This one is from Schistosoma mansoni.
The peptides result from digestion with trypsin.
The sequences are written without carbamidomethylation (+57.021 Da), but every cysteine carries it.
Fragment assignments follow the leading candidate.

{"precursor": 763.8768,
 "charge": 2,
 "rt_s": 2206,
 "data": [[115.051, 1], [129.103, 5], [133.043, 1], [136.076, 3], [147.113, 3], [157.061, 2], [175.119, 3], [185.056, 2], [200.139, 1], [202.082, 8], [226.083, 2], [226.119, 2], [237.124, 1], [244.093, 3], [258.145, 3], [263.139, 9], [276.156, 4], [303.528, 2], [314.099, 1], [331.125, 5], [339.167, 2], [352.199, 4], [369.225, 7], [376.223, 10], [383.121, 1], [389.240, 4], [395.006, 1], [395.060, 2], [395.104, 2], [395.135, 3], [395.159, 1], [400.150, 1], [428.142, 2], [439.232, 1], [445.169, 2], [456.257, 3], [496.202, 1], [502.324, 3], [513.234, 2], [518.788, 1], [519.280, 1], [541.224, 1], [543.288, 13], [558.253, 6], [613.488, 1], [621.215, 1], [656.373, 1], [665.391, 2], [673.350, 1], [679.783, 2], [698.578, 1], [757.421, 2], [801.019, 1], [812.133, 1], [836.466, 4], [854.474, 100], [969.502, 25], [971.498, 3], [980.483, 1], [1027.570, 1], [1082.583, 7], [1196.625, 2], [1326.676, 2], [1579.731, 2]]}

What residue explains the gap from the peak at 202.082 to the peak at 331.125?
Between the peaks lies a gap of 129.043, matching glutamate (E), for which the residue mass is 129.043.

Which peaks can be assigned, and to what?
175.119: y1 | 185.056: b2-NH3 | 202.082: b2 | 226.083: int(NE-H2O) | 244.093: int(NE) | 314.099: b3-NH3 | 331.125: b3 | 352.199: y3-NH3 | 369.225: y3 | 428.142: b4-NH3 | 439.232: y4-NH3 | 445.169: b4 | 456.257: y4 | 541.224: b5-NH3 | 543.288: y5 | 558.253: b5 | 656.373: y6 | 757.421: y7 | 836.466: y8-H2O | 854.474: y8 | 969.502: y9 | 1082.583: y10 | 1196.625: y11

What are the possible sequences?
SNENLDPTISSPPR
Estimated confidence: confident, 99%